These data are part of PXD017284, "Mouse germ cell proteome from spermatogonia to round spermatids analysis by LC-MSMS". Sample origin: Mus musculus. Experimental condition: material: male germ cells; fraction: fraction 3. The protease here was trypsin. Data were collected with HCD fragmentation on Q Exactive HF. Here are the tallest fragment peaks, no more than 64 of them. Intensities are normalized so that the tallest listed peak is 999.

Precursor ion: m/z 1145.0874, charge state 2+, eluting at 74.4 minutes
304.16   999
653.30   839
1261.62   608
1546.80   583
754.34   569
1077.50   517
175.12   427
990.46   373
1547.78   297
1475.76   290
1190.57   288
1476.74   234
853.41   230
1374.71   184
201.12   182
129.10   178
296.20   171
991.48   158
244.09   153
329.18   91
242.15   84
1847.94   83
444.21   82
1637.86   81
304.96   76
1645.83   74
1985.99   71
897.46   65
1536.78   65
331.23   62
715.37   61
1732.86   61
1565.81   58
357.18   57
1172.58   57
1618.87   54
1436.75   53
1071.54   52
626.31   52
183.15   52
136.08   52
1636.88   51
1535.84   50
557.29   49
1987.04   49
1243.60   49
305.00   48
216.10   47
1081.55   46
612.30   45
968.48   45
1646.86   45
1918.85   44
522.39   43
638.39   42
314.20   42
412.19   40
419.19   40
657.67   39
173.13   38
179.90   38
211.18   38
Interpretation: LSLQDSVATLALSHVTPHDER (very strong)
Monoisotopic mass: 2288.1761 Da | Mass error: -6.9 ppm | Protein match: Cell surface glycoprotein MUC18 (Mcam, Q8R2Y2) | Location: 94-114 | Observed mass: 2288.160 Da
Identified fragments:
- a2+, 173.13
- y1+, 175.12
- b2+, 201.12
- int(QD-CO), 216.10
- int(LQ), 242.15
- int(QD), 244.09
- b3-H2O+, 296.20
- y2+, 304.16
- b3+, 314.20
- int(SLQ), 329.18
- int(LQD), 357.18
- y3+, 419.19
- b5+, 557.29
- b6-H2O+, 626.31
- y5+, 653.30
- y6+, 754.34
- y7+, 853.41
- b9-H2O+, 897.46
- y8+, 990.46
- y9+, 1077.50
- y10-H2O+, 1172.58
- y10+, 1190.57
- y11-H2O+, 1243.60
- y11+, 1261.62
- y12+, 1374.71
- b14+, 1436.75
- y13+, 1475.76
- b15+, 1535.84
- y14+, 1546.80
- b16-H2O+, 1618.87
- b16+, 1636.88
- y15+, 1645.83
- y16+, 1732.86
- y17+, 1847.94
- b19+, 1985.99